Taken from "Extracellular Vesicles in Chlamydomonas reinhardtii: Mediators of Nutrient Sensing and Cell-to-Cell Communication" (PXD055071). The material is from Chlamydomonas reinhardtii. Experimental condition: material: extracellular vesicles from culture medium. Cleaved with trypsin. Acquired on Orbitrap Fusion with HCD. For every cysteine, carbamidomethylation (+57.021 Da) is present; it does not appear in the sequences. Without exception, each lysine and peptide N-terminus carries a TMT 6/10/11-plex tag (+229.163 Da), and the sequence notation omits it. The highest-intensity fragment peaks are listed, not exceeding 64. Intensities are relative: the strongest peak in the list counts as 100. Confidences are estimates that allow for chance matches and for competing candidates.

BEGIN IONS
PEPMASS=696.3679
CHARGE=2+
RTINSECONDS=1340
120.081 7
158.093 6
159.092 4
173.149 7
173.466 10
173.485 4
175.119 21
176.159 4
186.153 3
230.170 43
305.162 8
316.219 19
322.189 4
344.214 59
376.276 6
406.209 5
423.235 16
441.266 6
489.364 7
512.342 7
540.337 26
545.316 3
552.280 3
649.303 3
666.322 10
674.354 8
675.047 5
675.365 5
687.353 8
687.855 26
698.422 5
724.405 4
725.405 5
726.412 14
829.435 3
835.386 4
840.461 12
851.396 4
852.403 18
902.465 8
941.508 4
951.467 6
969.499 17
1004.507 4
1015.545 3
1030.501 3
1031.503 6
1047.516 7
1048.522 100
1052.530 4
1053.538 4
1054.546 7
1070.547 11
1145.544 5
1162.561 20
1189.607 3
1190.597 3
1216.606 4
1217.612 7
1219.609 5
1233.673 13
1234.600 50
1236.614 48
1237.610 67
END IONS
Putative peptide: NPVWNETFR (high, 99%)
Modified residues: only the fixed ones
Formula: C61[13C]4H95N16[15N]O17
Monoisotopic mass: 1390.7196 Da
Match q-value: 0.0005
Observed mass: 1390.721 Da
Residues whose order the peaks leave open: none
Peak identities: 120.081 = imm F, 158.093 = y1-NH3, 159.092 = imm W, 175.119 = y1, 230.170 = tag ion, 305.162 = y2-NH3, 316.219 = a1, 322.189 = y2, 344.214 = b1, 406.209 = y3-NH3, 423.235 = y3, 441.266 = b2, 512.342 = a3, 540.337 = b3, 552.280 = y4, 649.303 = y5-NH3, 666.322 = y5, 687.353 = parent-H2O^2+, 687.855 = parent-NH3^2+, 698.422 = a4, 726.412 = b4, 835.386 = y6-NH3, 840.461 = b5, 852.403 = y6, 941.508 = a6, 951.467 = y7, 969.499 = b6, 1030.501 = y8-H2O, 1031.503 = y8-NH3, 1048.522 = y8, 1052.530 = b7-H2O, 1053.538 = b7-H2O M+1, 1070.547 = b7, 1217.612 = b8